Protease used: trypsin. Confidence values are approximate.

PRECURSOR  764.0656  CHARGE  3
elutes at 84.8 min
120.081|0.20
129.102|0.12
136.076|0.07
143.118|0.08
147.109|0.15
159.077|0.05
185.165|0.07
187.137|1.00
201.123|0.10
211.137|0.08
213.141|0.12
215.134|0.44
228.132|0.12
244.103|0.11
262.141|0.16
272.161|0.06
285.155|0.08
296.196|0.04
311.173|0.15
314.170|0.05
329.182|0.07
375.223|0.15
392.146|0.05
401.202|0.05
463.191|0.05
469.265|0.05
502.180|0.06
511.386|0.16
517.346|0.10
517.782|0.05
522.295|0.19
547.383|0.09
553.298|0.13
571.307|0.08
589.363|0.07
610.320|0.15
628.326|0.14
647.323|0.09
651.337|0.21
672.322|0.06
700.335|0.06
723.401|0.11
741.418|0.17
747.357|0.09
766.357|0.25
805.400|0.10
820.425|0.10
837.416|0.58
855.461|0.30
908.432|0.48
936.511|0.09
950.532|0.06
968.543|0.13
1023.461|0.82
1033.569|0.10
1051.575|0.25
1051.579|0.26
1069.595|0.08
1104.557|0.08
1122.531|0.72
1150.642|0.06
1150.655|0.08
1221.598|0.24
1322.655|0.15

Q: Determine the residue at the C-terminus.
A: Lysine, K.

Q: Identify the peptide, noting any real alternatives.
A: TLGEGLGINLTVVDAADEFLDK
How sure: almost certain, 99%

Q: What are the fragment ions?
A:
120.081  imm(F)
129.102  y1-18
201.123  internal TV
228.132  internal IN
262.141  y2
272.161  b3
285.155  internal GIN
311.173  internal NLT-18
314.170  internal VVD
329.182  internal NLT
375.223  y3
392.146  internal DEF
401.202  b4
522.295  y4
553.298  b6-18
571.307  b6
610.320  b7-18
628.326  b7
651.337  y5
723.401  b8-18
741.418  b8
766.357  y6
855.461  b9
908.432  y8
950.532  b10-18
968.543  b10
1023.461  y9
1051.579  b11-18
1069.595  b11
1122.531  y10
1150.642  b12-18
1221.598  y11
1322.655  y12

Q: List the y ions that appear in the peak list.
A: y2, y3, y4, y5, y6, y8, y9, y10, y11 and y12.

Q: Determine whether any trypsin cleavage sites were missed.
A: Count: 0.

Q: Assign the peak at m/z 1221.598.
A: m/z 1221.598 is labelled y11, which refers to the last 11 residues (VVDAADEFLDK), charge 1+.